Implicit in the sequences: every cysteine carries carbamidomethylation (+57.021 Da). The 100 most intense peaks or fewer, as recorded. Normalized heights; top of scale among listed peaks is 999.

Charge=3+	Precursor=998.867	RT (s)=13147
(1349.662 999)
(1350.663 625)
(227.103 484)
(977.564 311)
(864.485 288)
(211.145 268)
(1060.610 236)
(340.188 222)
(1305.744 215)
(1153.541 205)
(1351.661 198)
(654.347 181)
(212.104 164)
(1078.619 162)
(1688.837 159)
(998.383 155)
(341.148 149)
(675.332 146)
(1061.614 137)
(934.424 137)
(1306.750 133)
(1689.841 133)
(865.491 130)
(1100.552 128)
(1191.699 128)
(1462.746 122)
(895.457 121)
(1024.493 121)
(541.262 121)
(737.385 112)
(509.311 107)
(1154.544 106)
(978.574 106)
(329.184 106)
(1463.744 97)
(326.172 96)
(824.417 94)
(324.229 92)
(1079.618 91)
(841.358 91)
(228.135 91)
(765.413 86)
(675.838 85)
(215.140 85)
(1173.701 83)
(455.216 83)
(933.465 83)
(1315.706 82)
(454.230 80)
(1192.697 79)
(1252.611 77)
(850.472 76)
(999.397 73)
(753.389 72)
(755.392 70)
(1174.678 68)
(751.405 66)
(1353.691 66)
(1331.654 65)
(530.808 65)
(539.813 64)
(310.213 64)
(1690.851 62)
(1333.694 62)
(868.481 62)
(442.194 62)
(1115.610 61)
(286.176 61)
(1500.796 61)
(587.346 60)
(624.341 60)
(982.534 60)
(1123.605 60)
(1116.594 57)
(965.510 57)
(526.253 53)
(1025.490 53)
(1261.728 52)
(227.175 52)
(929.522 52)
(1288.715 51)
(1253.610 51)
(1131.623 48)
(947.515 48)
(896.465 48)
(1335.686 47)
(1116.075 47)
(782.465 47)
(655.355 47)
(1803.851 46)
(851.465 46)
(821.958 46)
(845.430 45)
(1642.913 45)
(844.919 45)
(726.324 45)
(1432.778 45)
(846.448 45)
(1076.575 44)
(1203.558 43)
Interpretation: LPIPESQVITINPELPVEEAAEDYAKK with an M+1 precursor
Conf.: good, 90%
Modifications: none; Elemental formula: C135H217N31O45; Theoretical neutral mass: 2992.5645 Da; Explained intensity: 76%; Protein match: 6-phosphogluconolactonase (PGLS, O95336); Neutral mass: 2993.579 Da (M+1 peak); Residues the ladder does not order: L1-P2, P4-Q7, P13-E14, Y24-K27
Annotation:
* 509.311 = y4
* 624.341 = y5
* 753.389 = y6
* 824.417 = y7
* 895.457 = y8
* 1024.493 = y9
* 1153.541 = y10
* 1252.611 = y11
* 1349.662 = y12
* 675.332 = y12++
* 1462.746 = y13
* 1688.837 = y15
* 844.919 = y15++
* 1335.686 = y24++
* 211.145 = b2
* 324.229 = b3
* 765.413 = b7
* 864.485 = b8
* 977.564 = b9
* 1078.619 = b10
* 1191.699 = b11
* 1305.744 = b12
* 1331.654 = y12-H2O
* 1060.610 = b10-H2O
* 1173.701 = b11-H2O
* 1174.678 = b11-NH3
* 1288.715 = b12-NH3
* 212.104 = int(NP)
* 215.140 = int(IT)
* 227.103 = int(PE)
* 228.135 = int(QV)
* 310.213 = int(LPV)
* 326.172 = int(PVE)
* 329.184 = int(TIN)
* 340.188 = int(IPE)
* 341.148 = int(NPE)
* 442.194 = int(PESQ)
* 454.230 = int(INPE)
* 455.216 = int(PVEE)
* 526.253 = int(PVEEA)
* 541.262 = int(PESQV)
* 654.347 = int(PESQVI)
* 655.355 = int(PESQVI) isotope
* 675.838 = y12++ isotope
* 865.491 = b8 isotope
* 896.465 = y8 isotope
* 978.574 = b9 isotope
* 1025.490 = y9 isotope
* 1061.614 = b10-H2O isotope
* 1079.618 = b10 isotope
* 1154.544 = y10 isotope
* 1192.697 = b11 isotope
* 1253.610 = y11 isotope
* 1306.750 = b12 isotope
* 1350.663 = y12 isotope
* 1351.661 = y12 2nd isotope
* 1463.744 = y13 isotope
* 1689.841 = y15 isotope
* 1690.851 = y15 2nd isotope

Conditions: The biological source of the sample is Homo sapiens. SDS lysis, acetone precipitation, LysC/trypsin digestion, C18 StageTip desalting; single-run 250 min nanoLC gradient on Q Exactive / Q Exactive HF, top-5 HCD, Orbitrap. Experimental condition: material: cell line; strain: CAOV3. Enzyme: trypsin. Fragmentation by HCD.